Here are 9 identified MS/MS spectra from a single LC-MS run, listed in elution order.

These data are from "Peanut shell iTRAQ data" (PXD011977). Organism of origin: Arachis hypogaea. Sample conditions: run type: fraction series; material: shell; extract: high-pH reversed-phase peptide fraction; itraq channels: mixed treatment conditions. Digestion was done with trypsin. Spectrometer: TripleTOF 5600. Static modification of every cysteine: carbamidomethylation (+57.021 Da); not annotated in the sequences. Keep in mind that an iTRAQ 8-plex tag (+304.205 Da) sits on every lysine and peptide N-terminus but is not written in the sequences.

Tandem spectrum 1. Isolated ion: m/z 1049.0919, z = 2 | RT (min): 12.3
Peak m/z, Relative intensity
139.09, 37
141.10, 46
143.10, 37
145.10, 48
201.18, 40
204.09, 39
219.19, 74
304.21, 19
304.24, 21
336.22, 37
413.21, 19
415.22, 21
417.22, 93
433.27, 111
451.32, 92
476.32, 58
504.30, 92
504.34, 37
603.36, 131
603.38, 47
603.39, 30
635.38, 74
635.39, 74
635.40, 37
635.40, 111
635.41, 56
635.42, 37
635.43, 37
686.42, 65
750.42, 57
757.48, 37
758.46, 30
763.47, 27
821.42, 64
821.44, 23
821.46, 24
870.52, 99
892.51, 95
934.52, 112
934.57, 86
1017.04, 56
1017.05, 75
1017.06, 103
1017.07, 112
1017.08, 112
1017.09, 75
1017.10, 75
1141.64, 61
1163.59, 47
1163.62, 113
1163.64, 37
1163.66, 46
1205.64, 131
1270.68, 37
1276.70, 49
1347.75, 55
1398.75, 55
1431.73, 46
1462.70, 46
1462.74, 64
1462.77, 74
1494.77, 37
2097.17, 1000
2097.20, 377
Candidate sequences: {"QAVM(ox)AIGVDEQPSK": "99%"}
Modifications: oxidation on M4; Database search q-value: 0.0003
Fragment matches: b1 (433.27); y1 (451.32); a2 (476.32); b2 (504.30); b3 (603.38); y3 (635.40); b4 (750.42); y4 (763.47); b5 (821.44); y5 (892.51); b6 (934.52); precursor-CH4SO 2+ (1017.08); y8 (1163.62); b9 (1205.64); y9 (1276.70); y10 (1347.75); b11-CH4SO (1398.75); b11 (1462.74); y11 (1494.77)

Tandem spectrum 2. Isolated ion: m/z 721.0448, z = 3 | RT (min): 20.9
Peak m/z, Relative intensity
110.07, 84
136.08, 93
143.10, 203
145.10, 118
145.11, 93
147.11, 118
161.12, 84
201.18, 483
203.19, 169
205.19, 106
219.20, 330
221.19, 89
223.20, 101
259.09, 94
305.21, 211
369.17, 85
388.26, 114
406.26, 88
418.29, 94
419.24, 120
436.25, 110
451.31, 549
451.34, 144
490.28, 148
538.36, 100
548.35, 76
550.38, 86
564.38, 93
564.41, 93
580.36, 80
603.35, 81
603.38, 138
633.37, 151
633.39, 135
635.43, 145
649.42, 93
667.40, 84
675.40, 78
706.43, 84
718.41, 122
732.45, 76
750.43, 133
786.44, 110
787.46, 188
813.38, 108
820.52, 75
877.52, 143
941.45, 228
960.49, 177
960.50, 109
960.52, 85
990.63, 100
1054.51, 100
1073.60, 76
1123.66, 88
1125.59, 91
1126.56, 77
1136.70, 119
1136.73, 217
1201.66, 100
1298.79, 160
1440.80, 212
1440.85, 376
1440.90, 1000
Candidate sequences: {"SEYEQLASENAALK": "90%"}
Modifications: only the fixed ones; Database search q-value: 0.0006; Source protein: BZIP domain-containing protein (Ahy_Scaffold1g107387, A0A444WVI3); Species: Arachis hypogaea
Fragment matches: imm Y (136.08); cleaved tag (305.21); y1 (451.31); y2 (564.41); y3 (635.43); b4 (813.38); y5 (820.52); b5 (941.45); b7 (1125.59)

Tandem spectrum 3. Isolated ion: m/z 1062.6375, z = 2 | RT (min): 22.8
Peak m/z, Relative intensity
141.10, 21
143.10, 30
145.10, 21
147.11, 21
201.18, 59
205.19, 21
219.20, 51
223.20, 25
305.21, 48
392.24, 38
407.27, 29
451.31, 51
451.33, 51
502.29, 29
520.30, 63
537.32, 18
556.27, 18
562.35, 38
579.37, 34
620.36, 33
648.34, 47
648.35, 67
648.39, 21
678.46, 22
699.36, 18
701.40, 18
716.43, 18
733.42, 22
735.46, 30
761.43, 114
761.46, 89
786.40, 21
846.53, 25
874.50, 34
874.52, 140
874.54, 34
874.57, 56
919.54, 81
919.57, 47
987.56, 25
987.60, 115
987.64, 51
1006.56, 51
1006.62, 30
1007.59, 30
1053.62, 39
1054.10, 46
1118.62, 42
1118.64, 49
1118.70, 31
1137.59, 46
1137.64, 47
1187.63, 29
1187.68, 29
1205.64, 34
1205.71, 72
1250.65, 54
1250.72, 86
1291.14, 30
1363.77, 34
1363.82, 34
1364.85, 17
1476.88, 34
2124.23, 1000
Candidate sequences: {"SQQLILMSPSGVQK": "99%"}
Modifications: only the fixed ones; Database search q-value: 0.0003; Source protein: Probable bifunctional methylthioribulose-1-phosphate dehydratase/enolase-phosphatase E1 (Ahy_A08g040279, A0A445BZD9); Species: Arachis hypogaea
Fragment matches: cleaved tag (305.21); b1 (392.24); y1 (451.33); b2-H2O (502.29); b2 (520.30); y2-NH3 (562.35); y2 (579.37); a3 (620.36); b3 (648.35); y3 (678.46); y4 (735.46); b4 (761.43); a5 (846.53); b5 (874.52); y6 (919.54); b6 (987.60); y7 (1006.56); precursor-H2O 2+ (1053.62); precursor-NH3 2+ (1054.10); b7 (1118.64); y8 (1137.64); b8-H2O (1187.68); b8 (1205.71); y9 (1250.72); y10 (1363.77); y11 (1476.88)

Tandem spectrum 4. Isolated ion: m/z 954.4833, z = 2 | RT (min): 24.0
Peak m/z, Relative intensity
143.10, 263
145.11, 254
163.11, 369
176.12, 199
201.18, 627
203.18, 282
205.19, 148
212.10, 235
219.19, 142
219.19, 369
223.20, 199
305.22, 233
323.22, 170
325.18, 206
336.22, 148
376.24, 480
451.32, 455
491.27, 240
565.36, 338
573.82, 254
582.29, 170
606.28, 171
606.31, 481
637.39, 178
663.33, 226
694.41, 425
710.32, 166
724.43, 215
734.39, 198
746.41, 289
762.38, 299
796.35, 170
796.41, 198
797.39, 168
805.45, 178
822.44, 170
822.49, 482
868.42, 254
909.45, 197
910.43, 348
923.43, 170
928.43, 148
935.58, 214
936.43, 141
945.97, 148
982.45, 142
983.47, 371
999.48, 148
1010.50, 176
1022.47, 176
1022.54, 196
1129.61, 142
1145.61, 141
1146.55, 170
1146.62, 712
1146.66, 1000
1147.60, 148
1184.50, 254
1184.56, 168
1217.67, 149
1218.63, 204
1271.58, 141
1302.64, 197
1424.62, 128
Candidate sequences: {"ADDGVFCDSWK": "99%"}
Modifications: only the fixed ones; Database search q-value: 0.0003
Fragment matches: b1 (376.24); y1 (451.32); b2 (491.27); b3 (606.31); y2 (637.39); b4 (663.33); y3 (724.43); a5 (734.39); b5 (762.38); y4-NH3 (822.44); b6 (909.45); precursor-NH3 2+ (945.97); y5-NH3 (982.45); y5 (999.48); y6 (1146.55); b8 (1184.50); y8 (1302.64)

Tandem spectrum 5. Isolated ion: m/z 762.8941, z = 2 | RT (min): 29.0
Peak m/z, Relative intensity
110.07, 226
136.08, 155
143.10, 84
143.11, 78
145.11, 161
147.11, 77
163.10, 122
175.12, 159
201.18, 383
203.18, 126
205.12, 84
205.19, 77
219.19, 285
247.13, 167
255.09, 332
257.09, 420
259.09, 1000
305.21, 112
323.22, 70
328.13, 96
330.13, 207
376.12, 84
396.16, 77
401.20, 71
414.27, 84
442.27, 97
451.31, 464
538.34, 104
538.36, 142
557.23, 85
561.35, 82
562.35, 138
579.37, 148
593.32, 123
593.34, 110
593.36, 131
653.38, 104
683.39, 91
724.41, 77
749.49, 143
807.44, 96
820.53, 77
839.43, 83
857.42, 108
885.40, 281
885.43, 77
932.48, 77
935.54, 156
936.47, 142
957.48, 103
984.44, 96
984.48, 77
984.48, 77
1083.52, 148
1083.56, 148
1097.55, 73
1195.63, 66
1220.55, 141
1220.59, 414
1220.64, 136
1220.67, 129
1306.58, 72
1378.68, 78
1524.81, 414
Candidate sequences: {"HFEVDLSAFR": "90%"}
Modifications: only the fixed ones; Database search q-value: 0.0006; Source protein: Delta(24)-sterol reductase (Ahy_B03g067855, A0A445A7Z2); Species: Arachis hypogaea
Fragment matches: imm H (110.07); y1 (175.12); b1 (442.27); a2 (561.35); b8-H2O 2+ (593.32); y5 (593.34); y7 (807.44); b5 (932.48); y8 (936.47); y9 (1083.56); precursor (1524.81)

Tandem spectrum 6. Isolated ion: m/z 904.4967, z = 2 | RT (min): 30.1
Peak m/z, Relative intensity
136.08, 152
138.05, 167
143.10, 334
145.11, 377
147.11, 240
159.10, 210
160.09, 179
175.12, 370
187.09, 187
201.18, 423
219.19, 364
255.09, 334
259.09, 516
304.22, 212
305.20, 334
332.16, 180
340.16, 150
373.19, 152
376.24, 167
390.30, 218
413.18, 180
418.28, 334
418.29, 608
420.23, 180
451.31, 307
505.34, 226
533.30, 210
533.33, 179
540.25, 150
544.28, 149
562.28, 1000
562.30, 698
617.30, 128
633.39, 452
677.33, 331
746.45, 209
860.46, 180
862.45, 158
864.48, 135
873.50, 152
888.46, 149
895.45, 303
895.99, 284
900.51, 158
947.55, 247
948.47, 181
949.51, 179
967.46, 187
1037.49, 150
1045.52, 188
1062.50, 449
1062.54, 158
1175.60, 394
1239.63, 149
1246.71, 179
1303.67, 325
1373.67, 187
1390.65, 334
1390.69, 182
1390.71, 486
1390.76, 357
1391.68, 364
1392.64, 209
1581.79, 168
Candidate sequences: {"ISQLNSAIDNVSSR": "99%"}
Modifications: only the fixed ones; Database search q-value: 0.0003; Source protein: Low-density receptor-like protein (Ahy_A05g024897, A0A445D7H1); Species: Arachis hypogaea
Fragment matches: y1 (175.12); y3-NH3 (332.16); a1 (390.30); b1 (418.29); b2 (505.34); y5-H2O (544.28); y5 (562.30); b3 (633.39); y6 (677.33); precursor-NH3 2+ (895.99); b6 (947.55); y9 (948.47); y10 (1062.50); y11 (1175.60); b9 (1246.71); y12 (1303.67); y13-NH3 (1373.67); y13 (1390.69)

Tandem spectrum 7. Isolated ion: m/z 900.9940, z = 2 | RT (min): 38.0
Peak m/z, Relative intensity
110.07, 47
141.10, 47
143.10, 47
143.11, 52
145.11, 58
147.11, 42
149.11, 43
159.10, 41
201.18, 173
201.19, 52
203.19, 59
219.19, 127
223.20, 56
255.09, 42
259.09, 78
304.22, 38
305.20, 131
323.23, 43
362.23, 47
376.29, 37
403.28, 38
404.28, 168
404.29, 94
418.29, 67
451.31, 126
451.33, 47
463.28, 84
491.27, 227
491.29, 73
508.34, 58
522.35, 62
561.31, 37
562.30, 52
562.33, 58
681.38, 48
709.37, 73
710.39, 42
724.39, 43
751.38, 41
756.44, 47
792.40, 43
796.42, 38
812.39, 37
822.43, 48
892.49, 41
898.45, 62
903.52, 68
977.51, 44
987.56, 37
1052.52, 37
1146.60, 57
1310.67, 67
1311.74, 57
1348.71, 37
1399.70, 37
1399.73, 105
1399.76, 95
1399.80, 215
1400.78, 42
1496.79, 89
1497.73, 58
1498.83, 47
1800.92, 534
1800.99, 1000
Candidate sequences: {"GEPYFFTFGK": "99%"}
Modifications: only the fixed ones; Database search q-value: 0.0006
Fragment matches: b1 (362.23); y1 (451.31); a2 (463.28); b2 (491.27); y2 (508.34); b4 (751.38); y4 (756.44); precursor-NH3 2+ (892.49); b5 (898.45); y5 (903.52); y8 (1310.67)

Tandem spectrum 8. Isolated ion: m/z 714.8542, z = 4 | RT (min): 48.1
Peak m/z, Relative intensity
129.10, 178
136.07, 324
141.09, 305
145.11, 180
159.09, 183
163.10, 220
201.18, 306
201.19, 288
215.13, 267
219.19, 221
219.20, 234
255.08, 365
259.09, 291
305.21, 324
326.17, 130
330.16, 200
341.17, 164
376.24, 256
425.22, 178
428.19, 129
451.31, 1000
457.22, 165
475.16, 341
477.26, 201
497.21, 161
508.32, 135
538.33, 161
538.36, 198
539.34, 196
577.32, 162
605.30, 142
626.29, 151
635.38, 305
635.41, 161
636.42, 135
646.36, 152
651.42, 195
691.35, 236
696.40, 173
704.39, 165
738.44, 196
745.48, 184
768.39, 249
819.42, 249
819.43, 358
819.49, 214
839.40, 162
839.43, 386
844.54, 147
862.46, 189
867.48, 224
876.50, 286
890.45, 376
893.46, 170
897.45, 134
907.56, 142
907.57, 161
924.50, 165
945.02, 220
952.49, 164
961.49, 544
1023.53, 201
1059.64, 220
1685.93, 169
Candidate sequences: {"ANSNAGAAPMMDLLDGFGPSPSK": "90%"}
Modifications: only the fixed ones; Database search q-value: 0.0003; Source protein: AP-1 complex subunit gamma (Ahy_B05g078275, A0A444Z6Q3); Species: Arachis hypogaea
Fragment matches: y1 (451.31); y2 (538.36); b3 (577.32); y3 (635.41); b6 (819.43); y5 (819.49); y6 (876.50); b7 (890.45); b8 (961.49)

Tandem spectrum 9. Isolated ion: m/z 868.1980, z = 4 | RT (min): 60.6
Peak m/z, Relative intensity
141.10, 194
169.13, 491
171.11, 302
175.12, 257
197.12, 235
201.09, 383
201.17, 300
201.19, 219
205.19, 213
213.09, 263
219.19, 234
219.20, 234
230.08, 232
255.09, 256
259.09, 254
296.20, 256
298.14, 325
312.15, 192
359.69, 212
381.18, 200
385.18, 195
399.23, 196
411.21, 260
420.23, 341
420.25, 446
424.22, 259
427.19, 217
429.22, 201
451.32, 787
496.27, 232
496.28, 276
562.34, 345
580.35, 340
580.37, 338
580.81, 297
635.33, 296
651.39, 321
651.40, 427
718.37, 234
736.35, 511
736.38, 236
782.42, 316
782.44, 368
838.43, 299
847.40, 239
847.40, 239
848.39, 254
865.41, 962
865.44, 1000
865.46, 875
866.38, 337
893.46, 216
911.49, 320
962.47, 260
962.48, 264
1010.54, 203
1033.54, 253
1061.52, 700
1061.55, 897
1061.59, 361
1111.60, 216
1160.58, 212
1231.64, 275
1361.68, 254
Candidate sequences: {"DSQTEPVVAEVVDTIINDETVEMAEK": "99%"}
Modifications: only the fixed ones; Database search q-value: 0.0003; Source protein: SAP domain-containing protein (Ahy_A03g011919, A0A445DS31); Species: Arachis hypogaea
Fragment matches: internal PVV (296.20); internal VVAE (399.23); b1 (420.25); y1 (451.32); y2-H2O (562.34); y2 (580.37); b3 (635.33); y3 (651.40); b4-H2O (718.37); b4 (736.38); y4 (782.44); b5-H2O (847.40); b5-NH3 (848.39); b5 (865.41); y5-H2O (893.46); y5 (911.49); b6 (962.48); y6 (1010.54); b7 (1061.55); y7 (1111.60); b9 (1231.64)